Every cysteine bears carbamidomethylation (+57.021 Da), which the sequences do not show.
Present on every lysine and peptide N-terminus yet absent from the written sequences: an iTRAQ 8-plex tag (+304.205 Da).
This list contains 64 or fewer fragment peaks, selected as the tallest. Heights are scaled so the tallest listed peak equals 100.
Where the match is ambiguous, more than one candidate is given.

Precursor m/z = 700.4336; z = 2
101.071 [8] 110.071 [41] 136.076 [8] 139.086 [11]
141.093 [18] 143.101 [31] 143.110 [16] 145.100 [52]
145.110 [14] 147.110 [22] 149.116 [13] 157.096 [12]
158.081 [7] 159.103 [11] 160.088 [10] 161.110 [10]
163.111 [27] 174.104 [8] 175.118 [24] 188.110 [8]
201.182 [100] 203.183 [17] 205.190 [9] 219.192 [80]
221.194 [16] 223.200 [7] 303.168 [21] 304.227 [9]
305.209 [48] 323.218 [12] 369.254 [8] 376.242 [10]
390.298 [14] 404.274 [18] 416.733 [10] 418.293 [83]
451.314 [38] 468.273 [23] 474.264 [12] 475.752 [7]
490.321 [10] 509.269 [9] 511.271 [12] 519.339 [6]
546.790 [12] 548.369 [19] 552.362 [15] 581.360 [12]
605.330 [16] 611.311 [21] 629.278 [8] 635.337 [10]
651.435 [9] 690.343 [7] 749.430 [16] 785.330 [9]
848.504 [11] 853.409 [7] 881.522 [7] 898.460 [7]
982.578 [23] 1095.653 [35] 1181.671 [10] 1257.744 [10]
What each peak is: {"tag ion": 305.209, "a1": 390.298, "b1": 418.293, "y1": 451.314, "b2": 519.339, "y2": 552.362, "y3": 651.435, "b4": 749.430, "b5": 848.504, "y5": 881.522, "y6": 982.578}
ID: ITTEVTK
Certainty: 95%
Elemental formula: C48[13C]14H110N14[15N]2O19 | Precursor error: -1.2 ppm | Intensity explained: 23% | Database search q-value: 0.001 | From protein: Putative microtubule-associated protein futsch (C7M84_015400, A0A3R7SM39) | Protein positions: 1170-1176 | Order not fixed by the main ion series: T3-E4

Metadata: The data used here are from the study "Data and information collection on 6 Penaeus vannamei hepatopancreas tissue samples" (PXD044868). Species: Penaeus vannamei. The sample: material: hepatopancreas; treatment: white spot syndrome virus infection; time: 12 h post infection. The digestion used trypsin. Instrument used: Q Exactive HF.